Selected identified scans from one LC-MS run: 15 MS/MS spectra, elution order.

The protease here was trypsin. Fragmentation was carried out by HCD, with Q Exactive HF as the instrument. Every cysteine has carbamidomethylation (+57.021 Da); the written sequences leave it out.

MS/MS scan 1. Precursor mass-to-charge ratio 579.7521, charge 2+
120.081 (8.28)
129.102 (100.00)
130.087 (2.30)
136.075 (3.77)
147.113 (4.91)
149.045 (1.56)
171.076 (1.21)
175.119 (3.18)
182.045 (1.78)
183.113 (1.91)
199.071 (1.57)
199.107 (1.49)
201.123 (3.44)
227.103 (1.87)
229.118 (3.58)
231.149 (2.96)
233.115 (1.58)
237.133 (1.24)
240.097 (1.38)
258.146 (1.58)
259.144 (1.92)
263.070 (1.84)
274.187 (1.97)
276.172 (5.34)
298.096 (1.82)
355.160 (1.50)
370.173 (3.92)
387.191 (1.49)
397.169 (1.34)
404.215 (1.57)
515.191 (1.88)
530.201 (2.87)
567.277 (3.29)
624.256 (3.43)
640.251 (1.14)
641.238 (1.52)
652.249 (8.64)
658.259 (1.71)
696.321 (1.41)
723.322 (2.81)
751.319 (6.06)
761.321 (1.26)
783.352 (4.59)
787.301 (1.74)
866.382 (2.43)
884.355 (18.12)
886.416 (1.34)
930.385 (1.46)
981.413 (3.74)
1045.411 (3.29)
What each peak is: 147.113 (y1 +K), 404.215 (y3 +QE), 567.277 (y4 +Y), 696.321 (y5 +E), 783.352 (y6 +S), 930.385 (y7 +M[Oxidation]), 1045.411 (y8 +D), 229.118 (b2 +ID), 129.102 (y1-H2O), 130.087 (y1-NH3), 258.146 (y2-H2O), 387.191 (y3-NH3), 866.382 (y7-CH4SO), 981.413 (y8-CH4SO), 201.123 (a2), 136.075 (immonium Y)
Call: IDM[Oxidation]SEYQEK
Reliability: highly likely, 90%

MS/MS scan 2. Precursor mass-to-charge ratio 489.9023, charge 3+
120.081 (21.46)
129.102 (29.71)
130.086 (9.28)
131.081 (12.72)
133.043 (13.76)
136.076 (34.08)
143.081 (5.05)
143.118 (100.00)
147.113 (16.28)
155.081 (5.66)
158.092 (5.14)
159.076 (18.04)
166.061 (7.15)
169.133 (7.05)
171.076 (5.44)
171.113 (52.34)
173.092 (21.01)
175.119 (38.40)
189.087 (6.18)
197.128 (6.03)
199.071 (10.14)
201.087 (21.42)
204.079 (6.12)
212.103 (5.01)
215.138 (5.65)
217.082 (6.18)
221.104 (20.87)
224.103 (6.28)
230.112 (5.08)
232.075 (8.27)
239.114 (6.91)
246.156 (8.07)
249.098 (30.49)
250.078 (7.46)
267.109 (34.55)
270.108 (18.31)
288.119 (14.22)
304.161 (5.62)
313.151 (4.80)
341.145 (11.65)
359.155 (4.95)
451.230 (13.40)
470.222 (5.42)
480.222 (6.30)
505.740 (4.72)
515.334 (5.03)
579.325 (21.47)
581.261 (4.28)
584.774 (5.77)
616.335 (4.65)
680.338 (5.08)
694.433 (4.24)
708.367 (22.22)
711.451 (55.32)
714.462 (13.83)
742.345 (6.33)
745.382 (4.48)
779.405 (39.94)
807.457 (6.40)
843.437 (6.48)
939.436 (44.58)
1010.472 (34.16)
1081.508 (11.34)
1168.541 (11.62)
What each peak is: 175.119 (y1 +R), 304.161 (y2 +E), 451.230 (y3 +F), 579.325 (y4 +K), 708.367 (y5 +E), 779.405 (y6 +A), 939.436 (y7 +C), 470.222 (y7 2+), 1010.472 (y8 +A), 505.740 (y8 2+), 1081.508 (y9 +A), 1168.541 (y10 +S), 584.774 (y10 2+), 171.113 (b2 +VA), 158.092 (y1-NH3), 143.118 (a2), 131.081 (internal-SA-CO), 143.081 (internal-AA), 159.076 (internal-SA), 173.092 (internal-AE-CO), 189.087 (internal-ES-CO), 199.071 (internal-ES-H2O), 201.087 (internal-AE), 204.079 (internal-AC-CO), 212.103 (internal-SAA-H2O), 217.082 (internal-ES), 230.112 (internal-SAA), 232.075 (internal-AC), 270.108 (internal-AES-H2O), 288.119 (internal-AES), 359.155 (internal-AESA), 120.081 (immonium F), 133.043 (immonium C(cam))
Call: VAESAACAEKFER
Reliability: almost certain, 99%

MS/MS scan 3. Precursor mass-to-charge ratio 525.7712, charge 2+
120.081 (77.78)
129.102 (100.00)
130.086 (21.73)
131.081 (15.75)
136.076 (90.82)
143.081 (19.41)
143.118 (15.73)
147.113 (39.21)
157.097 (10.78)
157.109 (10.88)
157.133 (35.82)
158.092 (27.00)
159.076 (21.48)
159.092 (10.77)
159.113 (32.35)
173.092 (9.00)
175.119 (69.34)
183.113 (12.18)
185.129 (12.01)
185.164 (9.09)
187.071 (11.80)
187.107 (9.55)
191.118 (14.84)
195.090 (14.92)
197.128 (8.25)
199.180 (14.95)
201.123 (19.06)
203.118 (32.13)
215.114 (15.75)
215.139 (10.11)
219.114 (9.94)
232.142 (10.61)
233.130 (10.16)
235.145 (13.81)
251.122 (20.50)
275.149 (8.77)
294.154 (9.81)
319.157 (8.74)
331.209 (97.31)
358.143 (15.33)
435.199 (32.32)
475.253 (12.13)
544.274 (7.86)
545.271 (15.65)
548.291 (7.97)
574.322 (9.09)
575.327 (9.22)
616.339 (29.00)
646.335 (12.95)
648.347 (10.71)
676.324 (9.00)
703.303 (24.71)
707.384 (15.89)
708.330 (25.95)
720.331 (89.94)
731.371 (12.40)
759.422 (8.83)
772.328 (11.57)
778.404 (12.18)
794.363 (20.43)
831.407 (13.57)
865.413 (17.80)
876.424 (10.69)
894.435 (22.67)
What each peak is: 175.119 (y1 +R), 232.142 (y2 +G), 331.209 (y3 +V), 616.339 (y6 +LGD), 731.371 (y7 +D), 894.435 (y8 +Y), 435.199 (b3 +RYD), 548.291 (b4 +L), 720.331 (b6 +GD), 876.424 (b8 +VG), 157.109 (y1-H2O), 158.092 (y1-NH3), 215.114 (y2-NH3), 294.154 (b5-H2O 2+), 703.303 (b6-NH3), 136.076 (immonium Y)
Call: RYDLGDVGR
Reliability: almost certain, 99%

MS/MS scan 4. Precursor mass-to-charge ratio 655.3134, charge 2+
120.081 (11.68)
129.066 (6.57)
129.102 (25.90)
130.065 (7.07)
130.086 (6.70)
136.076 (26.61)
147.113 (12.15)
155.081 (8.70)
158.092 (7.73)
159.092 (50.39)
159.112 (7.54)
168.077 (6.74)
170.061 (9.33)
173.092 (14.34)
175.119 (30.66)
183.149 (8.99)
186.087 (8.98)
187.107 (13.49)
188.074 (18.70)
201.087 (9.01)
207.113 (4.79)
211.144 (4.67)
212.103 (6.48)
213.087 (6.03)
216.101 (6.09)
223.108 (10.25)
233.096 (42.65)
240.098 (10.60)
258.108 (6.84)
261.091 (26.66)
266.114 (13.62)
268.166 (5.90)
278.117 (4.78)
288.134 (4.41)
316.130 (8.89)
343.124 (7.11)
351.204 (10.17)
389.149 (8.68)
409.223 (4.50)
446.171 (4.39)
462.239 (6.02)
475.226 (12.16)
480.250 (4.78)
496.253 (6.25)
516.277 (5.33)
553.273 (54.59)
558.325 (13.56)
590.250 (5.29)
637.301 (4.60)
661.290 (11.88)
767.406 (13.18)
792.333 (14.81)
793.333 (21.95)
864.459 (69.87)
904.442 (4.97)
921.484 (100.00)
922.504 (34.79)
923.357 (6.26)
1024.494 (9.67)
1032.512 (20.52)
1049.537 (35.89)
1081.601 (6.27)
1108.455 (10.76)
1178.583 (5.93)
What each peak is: 175.119 (y1 +R), 409.223 (y3 +YA), 496.253 (y4 +S), 553.273 (y5 +G), 767.406 (y7 +LT), 864.459 (y8 +P), 921.484 (y9 +G), 1049.537 (y10 +Q), 1178.583 (y11 +E), 261.091 (b2 +ME), 389.149 (b3 +Q), 446.171 (b4 +G), 158.092 (y1-NH3), 637.301 (y6-NH3), 1032.512 (y10-NH3), 233.096 (a2), 155.081 (internal-GP), 183.149 (internal-PL-CO), 186.087 (internal-QG), 211.144 (internal-PL), 240.098 (internal-EQ-H2O), 258.108 (internal-EQ), 268.166 (internal-GPL), 136.076 (immonium Y)
Call: MEQGPLTGSYAR
Reliability: almost certain, 99%

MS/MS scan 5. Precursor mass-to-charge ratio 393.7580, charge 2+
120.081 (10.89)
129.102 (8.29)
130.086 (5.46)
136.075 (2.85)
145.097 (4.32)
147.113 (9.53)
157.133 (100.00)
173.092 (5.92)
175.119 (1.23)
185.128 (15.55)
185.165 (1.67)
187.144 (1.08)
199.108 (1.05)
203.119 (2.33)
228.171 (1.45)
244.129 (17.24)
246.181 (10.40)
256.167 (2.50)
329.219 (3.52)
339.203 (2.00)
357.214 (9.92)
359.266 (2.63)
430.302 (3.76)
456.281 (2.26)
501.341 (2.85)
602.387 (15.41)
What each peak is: 147.113 (y1 +K), 246.181 (y2 +V), 359.266 (y3 +L), 430.302 (y4 +A), 501.341 (y5 +A), 602.387 (y6 +T), 185.128 (b2 +AI), 357.214 (b4 +TA), 129.102 (y1-H2O), 130.086 (y1-NH3), 228.171 (y2-H2O), 339.203 (b4-H2O), 157.133 (a2), 329.219 (a4), 145.097 (internal-TA-CO), 173.092 (internal-TA), 244.129 (internal-TAA), 256.167 (internal-AAL)
Call: AITAALVK
Reliability: almost certain, 99%

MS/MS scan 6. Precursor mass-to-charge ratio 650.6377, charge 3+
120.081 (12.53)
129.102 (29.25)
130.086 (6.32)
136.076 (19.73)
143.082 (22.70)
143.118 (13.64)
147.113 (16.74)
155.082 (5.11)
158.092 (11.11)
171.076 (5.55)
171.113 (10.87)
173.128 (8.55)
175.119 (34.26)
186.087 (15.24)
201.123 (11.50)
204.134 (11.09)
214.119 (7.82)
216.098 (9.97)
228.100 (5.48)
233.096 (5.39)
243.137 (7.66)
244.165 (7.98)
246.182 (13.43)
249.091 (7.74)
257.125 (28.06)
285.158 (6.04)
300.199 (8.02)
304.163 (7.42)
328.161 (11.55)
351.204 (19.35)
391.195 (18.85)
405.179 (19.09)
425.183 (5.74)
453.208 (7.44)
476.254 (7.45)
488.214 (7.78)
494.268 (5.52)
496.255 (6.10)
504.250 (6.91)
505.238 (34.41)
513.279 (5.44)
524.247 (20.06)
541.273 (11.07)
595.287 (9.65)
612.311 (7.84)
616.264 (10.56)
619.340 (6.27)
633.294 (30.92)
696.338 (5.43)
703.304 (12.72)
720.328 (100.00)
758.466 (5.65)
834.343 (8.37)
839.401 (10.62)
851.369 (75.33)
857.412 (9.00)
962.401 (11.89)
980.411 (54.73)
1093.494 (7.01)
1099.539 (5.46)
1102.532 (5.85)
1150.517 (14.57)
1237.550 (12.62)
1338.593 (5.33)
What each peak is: 175.119 (y1 +R), 304.163 (y2 +E), 391.195 (y3 +S), 505.238 (y4 +N), 633.294 (y5 +Q), 720.328 (y6 +S), 851.369 (y7 +M), 980.411 (y8 +E), 1093.494 (y9 +L), 1150.517 (y10 +G), 1237.550 (y11 +S), 1338.593 (y12 +T), 143.082 (b2 +AA), 257.125 (b3 +N), 328.161 (b4 +A), 541.273 (b7 +GGV), 612.311 (b8 +A), 857.412 (b11 +TSG), 1099.539 (b13 +LE), 158.092 (y1-NH3), 488.214 (y4-NH3), 616.264 (y5-NH3), 703.304 (y6-NH3), 834.343 (y7-NH3), 962.401 (y8-H2O), 425.183 (b6-NH3), 524.247 (b7-NH3), 595.287 (b8-NH3), 696.338 (b9-NH3), 839.401 (b11-H2O), 513.279 (a7), 143.118 (internal-VA-CO), 171.113 (internal-VA), 186.087 (internal-AN), 214.119 (internal-GGV), 216.098 (internal-SQ), 285.158 (internal-AGGV)
Call: AANAGGVATSGLEMSQNSER
Reliability: almost certain, 99%

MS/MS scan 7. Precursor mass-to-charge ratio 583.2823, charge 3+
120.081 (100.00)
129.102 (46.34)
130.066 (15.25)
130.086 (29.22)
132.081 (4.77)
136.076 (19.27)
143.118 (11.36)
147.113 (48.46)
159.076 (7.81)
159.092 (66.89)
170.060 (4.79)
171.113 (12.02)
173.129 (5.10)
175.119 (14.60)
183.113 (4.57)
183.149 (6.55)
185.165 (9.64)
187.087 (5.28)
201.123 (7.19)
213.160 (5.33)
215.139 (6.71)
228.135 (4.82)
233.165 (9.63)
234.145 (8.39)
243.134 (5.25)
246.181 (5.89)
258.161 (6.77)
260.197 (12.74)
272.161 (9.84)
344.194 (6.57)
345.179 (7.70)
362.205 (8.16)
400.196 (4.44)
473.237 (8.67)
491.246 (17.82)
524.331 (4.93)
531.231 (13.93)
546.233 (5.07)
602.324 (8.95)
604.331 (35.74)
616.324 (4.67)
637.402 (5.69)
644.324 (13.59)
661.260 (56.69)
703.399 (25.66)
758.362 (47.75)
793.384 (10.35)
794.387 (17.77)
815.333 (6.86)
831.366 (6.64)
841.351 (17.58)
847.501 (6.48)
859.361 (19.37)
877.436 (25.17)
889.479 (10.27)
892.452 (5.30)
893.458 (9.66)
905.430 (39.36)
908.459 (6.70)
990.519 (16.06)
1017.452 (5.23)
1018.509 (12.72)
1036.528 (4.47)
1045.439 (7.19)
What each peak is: 147.113 (y1 +K), 234.145 (y2 +S), 362.205 (y3 +Q), 491.246 (y4 +E), 604.331 (y5 +I), 703.399 (y6 +V), 889.479 (y7 +W), 990.519 (y8 +T), 546.233 (b4), 661.260 (b5 +D), 859.361 (b7 +PT), 1045.439 (b8 +W), 129.102 (y1-H2O), 130.086 (y1-NH3), 344.194 (y3-H2O), 345.179 (y3-NH3), 473.237 (y4-H2O), 841.351 (b7-H2O), 831.366 (a7), 1017.452 (a8), 159.092 (immonium W)
Call: MREEDPTWVIEQSK
Reliability: almost certain, 99%

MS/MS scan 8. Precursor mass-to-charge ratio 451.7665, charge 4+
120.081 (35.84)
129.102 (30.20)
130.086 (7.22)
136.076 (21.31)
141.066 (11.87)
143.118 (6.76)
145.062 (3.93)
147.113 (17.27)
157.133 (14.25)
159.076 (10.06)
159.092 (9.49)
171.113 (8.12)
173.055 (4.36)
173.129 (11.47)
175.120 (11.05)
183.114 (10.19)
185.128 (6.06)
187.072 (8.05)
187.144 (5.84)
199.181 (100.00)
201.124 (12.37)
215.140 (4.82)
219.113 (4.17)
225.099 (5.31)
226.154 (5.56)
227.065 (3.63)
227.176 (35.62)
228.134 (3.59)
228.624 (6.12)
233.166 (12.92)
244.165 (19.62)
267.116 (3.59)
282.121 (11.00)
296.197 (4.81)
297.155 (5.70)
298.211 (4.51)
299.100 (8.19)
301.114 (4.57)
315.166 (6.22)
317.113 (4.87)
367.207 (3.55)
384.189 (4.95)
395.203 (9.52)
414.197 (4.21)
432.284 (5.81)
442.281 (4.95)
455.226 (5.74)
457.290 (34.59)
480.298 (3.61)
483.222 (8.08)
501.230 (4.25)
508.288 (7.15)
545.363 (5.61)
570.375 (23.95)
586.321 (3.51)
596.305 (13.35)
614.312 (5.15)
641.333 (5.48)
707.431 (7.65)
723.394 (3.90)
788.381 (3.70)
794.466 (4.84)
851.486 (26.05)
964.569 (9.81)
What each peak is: 147.113 (y1 +K), 244.165 (y2 +P), 457.290 (y4 +GR), 570.375 (y5 +L), 707.431 (y6 +H), 794.466 (y7 +S), 851.486 (y8 +G), 964.569 (y9 +I), 227.176 (b2 +IL), 298.211 (b3 +A), 614.312 (b7), 129.102 (y1-H2O), 130.086 (y1-NH3), 226.154 (y2-H2O), 596.305 (b7-H2O), 199.181 (a2), 586.321 (a7), 143.118 (internal-IG-CO), 145.062 (internal-GS), 157.133 (internal-LA-CO), 159.076 (internal-AD-CO), 171.113 (internal-IG), 173.055 (internal-DG), 173.129 (internal-SI-CO), 183.114 (internal-SI-H2O), 185.128 (internal-LA), 187.072 (internal-AD), 201.124 (internal-SI), 225.099 (internal-SH), 282.121 (internal-GSH), 301.114 (internal-ADGG), 315.166 (internal-GGSI), 395.203 (internal-IGSH)
Call: ILADGGSIIIGSHLGRPK
Reliability: almost certain, 99%

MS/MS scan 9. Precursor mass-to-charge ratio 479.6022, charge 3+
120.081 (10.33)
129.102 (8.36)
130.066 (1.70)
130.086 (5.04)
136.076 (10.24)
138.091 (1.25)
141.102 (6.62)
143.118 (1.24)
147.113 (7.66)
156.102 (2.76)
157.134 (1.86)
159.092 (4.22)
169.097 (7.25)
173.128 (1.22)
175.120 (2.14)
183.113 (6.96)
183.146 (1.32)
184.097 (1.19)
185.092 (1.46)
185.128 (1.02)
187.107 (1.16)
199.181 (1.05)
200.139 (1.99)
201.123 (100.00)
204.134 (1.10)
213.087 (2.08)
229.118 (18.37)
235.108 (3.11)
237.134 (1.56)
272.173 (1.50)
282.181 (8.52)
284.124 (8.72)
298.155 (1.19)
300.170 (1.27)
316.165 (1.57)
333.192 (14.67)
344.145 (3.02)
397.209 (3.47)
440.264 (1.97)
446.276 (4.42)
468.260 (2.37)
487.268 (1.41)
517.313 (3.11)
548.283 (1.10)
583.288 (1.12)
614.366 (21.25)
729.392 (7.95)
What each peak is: 147.113 (y1 +K), 237.134 (b2 +VH), 548.283 (b5 +PDV), 129.102 (y1-H2O), 130.086 (y1-NH3)
Call: VHPDVISVQAMLK
Reliability: highly likely, 90%

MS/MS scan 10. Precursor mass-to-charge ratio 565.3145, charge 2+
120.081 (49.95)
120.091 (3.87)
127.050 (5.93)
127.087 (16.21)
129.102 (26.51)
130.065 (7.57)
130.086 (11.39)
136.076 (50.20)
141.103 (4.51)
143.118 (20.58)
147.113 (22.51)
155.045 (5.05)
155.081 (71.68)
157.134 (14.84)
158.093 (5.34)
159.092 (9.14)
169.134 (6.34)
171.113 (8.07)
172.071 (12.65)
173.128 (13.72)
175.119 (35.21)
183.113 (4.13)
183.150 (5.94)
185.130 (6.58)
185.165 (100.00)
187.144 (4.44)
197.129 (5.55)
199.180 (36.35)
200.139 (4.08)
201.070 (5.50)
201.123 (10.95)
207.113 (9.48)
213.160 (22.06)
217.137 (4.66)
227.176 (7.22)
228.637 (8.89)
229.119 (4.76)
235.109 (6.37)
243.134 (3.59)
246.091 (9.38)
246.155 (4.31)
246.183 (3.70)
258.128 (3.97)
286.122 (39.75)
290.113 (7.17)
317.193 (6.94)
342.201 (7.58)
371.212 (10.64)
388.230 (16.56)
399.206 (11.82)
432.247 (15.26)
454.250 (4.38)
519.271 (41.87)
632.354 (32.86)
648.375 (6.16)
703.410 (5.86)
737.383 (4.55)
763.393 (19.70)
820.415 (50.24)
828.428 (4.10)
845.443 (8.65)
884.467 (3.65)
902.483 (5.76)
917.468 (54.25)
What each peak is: 175.119 (y1 +R), 246.155 (y2 +A), 317.193 (y3 +A), 388.230 (y4 +A), 519.271 (y5 +M), 632.354 (y6 +L), 763.393 (y7 +M), 820.415 (y8 +G), 917.468 (y9 +P), 213.160 (b2 +IV), 884.467 (b9), 158.093 (y1-NH3), 185.165 (a2), 286.122 (internal-PGM), 399.206 (internal-PGML)
Call: IVPGMLMAAAR
Reliability: almost certain, 99%

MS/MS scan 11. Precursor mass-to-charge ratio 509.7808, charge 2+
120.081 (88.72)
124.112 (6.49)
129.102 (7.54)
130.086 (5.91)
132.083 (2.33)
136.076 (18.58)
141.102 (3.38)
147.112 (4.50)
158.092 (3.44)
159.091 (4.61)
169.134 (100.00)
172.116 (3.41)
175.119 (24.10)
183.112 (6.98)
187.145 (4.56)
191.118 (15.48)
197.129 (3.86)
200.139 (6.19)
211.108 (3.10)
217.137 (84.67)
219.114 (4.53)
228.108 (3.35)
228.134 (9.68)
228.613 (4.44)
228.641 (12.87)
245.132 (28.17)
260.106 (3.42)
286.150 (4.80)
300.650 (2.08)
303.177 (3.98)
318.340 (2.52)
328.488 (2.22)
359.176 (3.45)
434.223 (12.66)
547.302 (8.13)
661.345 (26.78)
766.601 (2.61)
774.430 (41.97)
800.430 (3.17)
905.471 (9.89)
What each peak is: 175.119 (y1 +R), 303.177 (y2 +Q), 434.223 (y3 +M), 547.302 (y4 +I), 661.345 (y5 +N), 774.430 (y6 +L), 905.471 (y7 +M), 245.132 (b2 +LM), 158.092 (y1-NH3), 286.150 (y2-NH3), 217.137 (a2), 200.139 (internal-LN-CO), 228.134 (internal-LN), 260.106 (internal-MQ), 359.176 (internal-MLN)
Call: LMLNIMQR
Reliability: almost certain, 99%

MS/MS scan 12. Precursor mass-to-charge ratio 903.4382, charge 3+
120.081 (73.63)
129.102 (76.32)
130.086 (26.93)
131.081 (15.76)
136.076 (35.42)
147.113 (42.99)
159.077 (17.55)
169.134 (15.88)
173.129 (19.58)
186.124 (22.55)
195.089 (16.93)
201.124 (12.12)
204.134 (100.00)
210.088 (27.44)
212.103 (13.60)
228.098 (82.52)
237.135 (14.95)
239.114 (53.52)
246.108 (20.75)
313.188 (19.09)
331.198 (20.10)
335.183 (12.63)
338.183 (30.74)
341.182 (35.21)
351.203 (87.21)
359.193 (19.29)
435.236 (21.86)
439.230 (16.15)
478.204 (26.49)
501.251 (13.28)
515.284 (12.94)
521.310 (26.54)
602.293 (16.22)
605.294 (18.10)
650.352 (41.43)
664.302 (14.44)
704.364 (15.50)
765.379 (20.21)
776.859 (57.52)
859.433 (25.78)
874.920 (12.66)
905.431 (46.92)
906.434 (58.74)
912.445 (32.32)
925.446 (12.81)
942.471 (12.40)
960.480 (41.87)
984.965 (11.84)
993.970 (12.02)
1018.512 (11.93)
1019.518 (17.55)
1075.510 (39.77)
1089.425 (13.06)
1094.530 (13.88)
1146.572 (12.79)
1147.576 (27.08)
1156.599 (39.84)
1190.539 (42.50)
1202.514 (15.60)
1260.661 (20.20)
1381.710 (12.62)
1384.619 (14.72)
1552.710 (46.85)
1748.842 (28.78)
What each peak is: 147.113 (y1 +K), 204.134 (y2 +G), 351.203 (y3 +F), 521.310 (y5 +GL), 650.352 (y6 +E), 765.379 (y7 +D), 912.445 (y8 +F), 1075.510 (y9 +Y), 1190.539 (y10 +D), 664.302 (y11 2+ +H), 1384.619 (y12 +G), 1552.710 (y14 +PA), 776.859 (y14 2+), 1748.842 (y16 +PV), 874.920 (y16 2+), 925.446 (y17 2+ +T), 993.970 (y18 2+ +H), 159.077 (b2 +AS), 246.108 (b3 +S), 359.193 (b4 +L), 859.433 (b8), 960.480 (b9 +T), 1156.599 (b11 +PV), 1381.710 (b14 +PAG), 129.102 (y1-H2O), 130.086 (y1-NH3), 186.124 (y2-H2O), 984.965 (y18-H2O 2+), 228.098 (b3-H2O), 341.182 (b4-H2O), 605.294 (b6-H2O), 704.364 (b7-H2O), 942.471 (b9-H2O), 131.081 (a2), 331.198 (a4), 173.129 (internal-SL-CO), 195.089 (internal-GH), 201.124 (internal-SL), 237.135 (internal-VH), 239.114 (internal-HT), 338.183 (internal-TVH), 435.236 (internal-VHTP), 439.230 (internal-TVHT), 478.204 (internal-PAGHD), 120.081 (immonium F), 136.076 (immonium Y)
Call: ASSLYTVHTPVPAGHDYFDEGLFGK
Reliability: almost certain, 99%

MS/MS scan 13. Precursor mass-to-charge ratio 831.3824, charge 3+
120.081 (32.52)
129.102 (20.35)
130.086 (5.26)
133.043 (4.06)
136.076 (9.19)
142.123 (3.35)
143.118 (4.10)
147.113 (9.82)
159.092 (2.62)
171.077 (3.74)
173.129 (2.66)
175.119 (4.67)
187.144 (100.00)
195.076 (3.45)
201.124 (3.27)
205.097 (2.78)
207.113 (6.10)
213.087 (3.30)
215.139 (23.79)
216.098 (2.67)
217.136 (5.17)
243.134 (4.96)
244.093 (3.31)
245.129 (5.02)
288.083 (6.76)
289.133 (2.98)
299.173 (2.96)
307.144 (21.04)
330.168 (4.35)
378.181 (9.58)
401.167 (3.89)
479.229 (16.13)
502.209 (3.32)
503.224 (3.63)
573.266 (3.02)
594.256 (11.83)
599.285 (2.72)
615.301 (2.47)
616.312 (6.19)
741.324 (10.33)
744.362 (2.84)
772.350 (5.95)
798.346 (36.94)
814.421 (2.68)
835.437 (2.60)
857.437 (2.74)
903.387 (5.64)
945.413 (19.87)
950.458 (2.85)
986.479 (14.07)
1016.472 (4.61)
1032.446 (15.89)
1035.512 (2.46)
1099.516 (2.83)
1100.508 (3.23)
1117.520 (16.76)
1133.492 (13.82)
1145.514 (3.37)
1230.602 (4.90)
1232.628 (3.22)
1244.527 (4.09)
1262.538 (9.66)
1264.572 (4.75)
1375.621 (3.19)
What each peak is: 147.113 (y1 +K), 307.144 (y2 +C), 378.181 (y3 +A), 479.229 (y4 +T), 594.256 (y5 +D), 741.324 (y6 +F), 798.346 (y7 +G), 945.413 (y8 +F), 1032.446 (y9 +S), 1133.492 (y10 +T), 1262.538 (y11 +E), 1375.621 (y12 +I), 215.139 (b2 +TI), 330.168 (b3 +D), 502.209 (b5 +GD), 615.301 (b6 +L), 857.437 (b8 +KN), 986.479 (b9 +E), 1117.520 (b10 +M), 1230.602 (b11 +I), 129.102 (y1-H2O), 130.086 (y1-NH3), 289.133 (y2-H2O), 1244.527 (y11-H2O), 1099.516 (b10-H2O), 187.144 (a2), 205.097 (internal-FG), 216.098 (internal-NE-CO), 243.134 (internal-IE), 244.093 (internal-NE), 288.083 (internal-DGD), 401.167 (internal-IDGD), 120.081 (immonium F), 133.043 (immonium C(cam))
Call: TIDGDLKNEMIETSFGFDTACK
Reliability: almost certain, 99%

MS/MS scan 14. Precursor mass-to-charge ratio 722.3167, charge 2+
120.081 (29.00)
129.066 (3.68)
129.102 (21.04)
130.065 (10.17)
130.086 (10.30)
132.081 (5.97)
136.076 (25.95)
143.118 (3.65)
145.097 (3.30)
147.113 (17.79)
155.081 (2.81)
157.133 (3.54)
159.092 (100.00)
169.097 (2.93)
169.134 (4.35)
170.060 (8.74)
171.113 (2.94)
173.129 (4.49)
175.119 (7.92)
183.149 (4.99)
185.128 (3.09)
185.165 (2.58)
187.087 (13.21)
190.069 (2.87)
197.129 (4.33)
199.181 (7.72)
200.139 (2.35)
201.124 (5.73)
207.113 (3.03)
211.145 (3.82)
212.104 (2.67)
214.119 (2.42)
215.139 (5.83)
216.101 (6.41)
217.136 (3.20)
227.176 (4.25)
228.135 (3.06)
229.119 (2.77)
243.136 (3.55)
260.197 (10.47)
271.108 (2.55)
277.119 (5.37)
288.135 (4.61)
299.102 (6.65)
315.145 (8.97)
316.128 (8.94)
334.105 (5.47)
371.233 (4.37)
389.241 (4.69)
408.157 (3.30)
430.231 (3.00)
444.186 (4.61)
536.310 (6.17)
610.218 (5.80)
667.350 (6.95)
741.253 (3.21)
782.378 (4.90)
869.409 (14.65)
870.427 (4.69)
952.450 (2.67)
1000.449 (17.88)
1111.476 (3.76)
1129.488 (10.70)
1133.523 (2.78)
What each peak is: 147.113 (y1 +K), 260.197 (y2 +I), 389.241 (y3 +E), 536.310 (y4 +F), 667.350 (y5 +M), 782.378 (y6 +D), 869.409 (y7 +S), 1000.449 (y8 +M), 1129.488 (y9 +E), 129.066 (b2 +GA), 315.145 (b3 +W), 444.186 (b4 +E), 129.102 (y1-H2O), 130.086 (y1-NH3), 371.233 (y3-H2O), 1111.476 (y9-H2O), 215.139 (internal-EI-CO), 243.136 (internal-EI), 277.119 (internal-FE), 288.135 (internal-WE-CO), 316.128 (internal-WE), 334.105 (internal-MSD), 408.157 (internal-MFE), 120.081 (immonium F), 159.092 (immonium W)
Call: GAWEMSDMFEIK
Reliability: almost certain, 99%

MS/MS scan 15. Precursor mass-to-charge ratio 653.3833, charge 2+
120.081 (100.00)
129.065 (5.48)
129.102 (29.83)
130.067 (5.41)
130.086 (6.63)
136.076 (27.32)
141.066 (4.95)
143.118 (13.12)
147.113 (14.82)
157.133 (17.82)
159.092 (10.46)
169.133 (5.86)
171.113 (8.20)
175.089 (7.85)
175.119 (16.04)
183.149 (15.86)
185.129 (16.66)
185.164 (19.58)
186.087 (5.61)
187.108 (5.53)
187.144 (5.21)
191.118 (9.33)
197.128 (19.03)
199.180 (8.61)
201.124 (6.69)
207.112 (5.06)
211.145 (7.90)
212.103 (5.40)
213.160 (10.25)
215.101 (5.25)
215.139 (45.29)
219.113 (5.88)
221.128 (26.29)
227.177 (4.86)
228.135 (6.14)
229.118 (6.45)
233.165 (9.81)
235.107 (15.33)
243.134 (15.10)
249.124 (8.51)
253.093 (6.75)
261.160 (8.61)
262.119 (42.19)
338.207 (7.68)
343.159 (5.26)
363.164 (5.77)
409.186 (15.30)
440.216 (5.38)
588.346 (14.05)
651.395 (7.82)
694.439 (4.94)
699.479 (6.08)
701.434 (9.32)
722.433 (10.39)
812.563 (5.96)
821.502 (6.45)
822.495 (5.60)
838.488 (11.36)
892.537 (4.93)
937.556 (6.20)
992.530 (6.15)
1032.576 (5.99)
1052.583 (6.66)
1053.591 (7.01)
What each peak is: 147.113 (y1 +K), 699.479 (y7), 812.563 (y8 +I), 249.124 (b2 +TF), 363.164 (b3 +N), 129.102 (y1-H2O), 130.086 (y1-NH3), 221.128 (a2), 228.135 (internal-LGG), 120.081 (immonium F)
Call: TFNMIVLGGLLK
Reliability: highly likely, 90%